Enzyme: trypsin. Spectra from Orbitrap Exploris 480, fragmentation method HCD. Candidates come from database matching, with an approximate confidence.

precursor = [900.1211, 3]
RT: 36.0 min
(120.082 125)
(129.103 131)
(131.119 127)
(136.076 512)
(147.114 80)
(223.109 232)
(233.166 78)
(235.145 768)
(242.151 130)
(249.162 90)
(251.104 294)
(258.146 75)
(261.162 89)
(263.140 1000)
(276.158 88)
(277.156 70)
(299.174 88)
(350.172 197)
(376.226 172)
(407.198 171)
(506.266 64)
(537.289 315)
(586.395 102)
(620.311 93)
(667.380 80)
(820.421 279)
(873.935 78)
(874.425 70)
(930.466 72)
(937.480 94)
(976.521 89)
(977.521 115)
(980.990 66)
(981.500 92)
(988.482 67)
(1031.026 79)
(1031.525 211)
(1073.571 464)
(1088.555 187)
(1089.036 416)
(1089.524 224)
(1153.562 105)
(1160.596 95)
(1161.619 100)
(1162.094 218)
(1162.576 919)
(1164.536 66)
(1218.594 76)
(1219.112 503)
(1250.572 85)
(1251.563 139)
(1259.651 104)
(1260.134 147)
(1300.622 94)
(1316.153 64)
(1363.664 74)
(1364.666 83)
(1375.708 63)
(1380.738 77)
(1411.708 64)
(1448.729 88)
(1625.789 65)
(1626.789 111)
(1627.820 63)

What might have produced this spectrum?
#1 VYIFDTTLRDGEQSPGVSLNVMEK [secure]

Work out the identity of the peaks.
147.11,y1
276.16,y2
407.20,y3
506.27,y4
620.31,y5
820.42,y7
976.52,y9
1073.57,y10
537.29,y10²⁺
1160.60,y11
1031.03,y19²⁺
263.14,b2
376.23,b3
1625.79,b14
129.10,y1-H2O
258.15,y2-H2O
1153.56,y21-NH3²⁺
1031.53,b19-NH3²⁺
235.15,a2
233.17,internal IF-CO
249.16,internal YI-CO
261.16,internal IF
277.16,internal YI
120.08,imm F
136.08,imm Y
1626.79,b14 iso1

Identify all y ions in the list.
y1, y2, y3, y4, y5, y7, y9, y10, y11 and y19.